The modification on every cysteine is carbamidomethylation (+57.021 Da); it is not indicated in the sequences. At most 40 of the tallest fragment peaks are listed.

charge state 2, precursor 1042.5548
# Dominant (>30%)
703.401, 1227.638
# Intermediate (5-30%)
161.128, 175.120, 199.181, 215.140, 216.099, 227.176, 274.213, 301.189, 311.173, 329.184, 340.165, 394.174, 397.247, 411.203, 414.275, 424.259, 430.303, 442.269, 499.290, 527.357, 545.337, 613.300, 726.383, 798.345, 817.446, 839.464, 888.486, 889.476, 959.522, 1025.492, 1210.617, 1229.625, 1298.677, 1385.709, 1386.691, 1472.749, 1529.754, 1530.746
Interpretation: not identified

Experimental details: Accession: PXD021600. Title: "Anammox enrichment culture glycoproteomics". Organisms in this study: Candidatus Kuenenia stuttgartensis and Candidatus Brocadia sapporoensis. Conditions of this sample: material: enrichment culture biomass. Digestion was done with trypsin. The fragmentation method was HCD, and the measurements were made on Q Exactive.